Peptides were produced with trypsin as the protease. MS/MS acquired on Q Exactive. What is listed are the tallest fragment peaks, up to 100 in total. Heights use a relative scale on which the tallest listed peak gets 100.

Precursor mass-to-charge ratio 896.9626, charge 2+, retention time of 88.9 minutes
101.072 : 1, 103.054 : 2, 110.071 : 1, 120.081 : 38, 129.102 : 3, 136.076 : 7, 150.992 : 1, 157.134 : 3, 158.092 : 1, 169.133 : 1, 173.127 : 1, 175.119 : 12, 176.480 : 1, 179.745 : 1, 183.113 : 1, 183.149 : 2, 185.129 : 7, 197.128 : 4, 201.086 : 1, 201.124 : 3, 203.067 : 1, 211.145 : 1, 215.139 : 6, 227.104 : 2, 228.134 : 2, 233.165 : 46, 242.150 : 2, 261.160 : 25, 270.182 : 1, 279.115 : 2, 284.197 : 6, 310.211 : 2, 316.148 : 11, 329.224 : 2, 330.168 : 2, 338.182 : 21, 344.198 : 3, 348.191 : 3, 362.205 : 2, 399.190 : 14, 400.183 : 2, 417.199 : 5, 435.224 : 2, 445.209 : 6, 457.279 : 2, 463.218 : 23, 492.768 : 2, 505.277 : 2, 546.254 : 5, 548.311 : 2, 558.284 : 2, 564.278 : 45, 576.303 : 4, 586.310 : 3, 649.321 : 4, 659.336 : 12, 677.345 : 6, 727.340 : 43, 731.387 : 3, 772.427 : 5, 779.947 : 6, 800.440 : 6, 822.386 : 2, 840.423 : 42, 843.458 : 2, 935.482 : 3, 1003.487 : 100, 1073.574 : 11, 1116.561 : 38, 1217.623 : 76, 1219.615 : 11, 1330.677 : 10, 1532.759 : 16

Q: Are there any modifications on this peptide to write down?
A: Negative.

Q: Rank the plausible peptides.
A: FISDITIYLYPEYR (99%)

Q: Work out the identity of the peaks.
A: 175.119 [y1 +R] | 338.182 [y2 +Y] | 564.278 [y4 +PE] | 727.340 [y5 +Y] | 840.423 [y6 +L] | 1003.487 [y7 +Y] | 1116.561 [y8 +I] | 1217.623 [y9 +T] | 1532.759 [y12 +SDI] | 261.160 [b2 +FI] | 348.191 [b3 +S] | 463.218 [b4 +D] | 576.303 [b5 +I] | 677.345 [b6 +T] | 158.092 [y1-NH3] | 445.209 [b4-H2O] | 659.336 [b6-H2O] | 772.427 [b7-H2O] | 935.482 [b8-H2O] | 233.165 [a2] | 435.224 [a4] | 548.311 [a5] | 173.127 [IS-CO internal] | 183.113 [IS-H2O internal] | 197.128 [IT-H2O internal] | 201.124 [IS internal] | 203.067 [SD internal] | 215.139 [IT internal] | 227.104 [PE internal] | 316.148 [ISD internal] | 330.168 [DIT internal] | 417.199 [SDIT internal] | 120.081 [imm(F)] | 136.076 [imm(Y)]

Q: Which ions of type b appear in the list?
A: b2, b3, b4, b5 and b6.

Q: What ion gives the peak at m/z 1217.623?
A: The peak at m/z 1217.623 belongs to y9, i.e. the last 9 residues (TIYLYPEYR), charge 1+.

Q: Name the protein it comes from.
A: GH18077p (Dmel\CG6614, Q9VKG0), residues 224 to 237.

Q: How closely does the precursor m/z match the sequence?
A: Compared with the calculated m/z (896.9614), the error amounts to +1.3 ppm.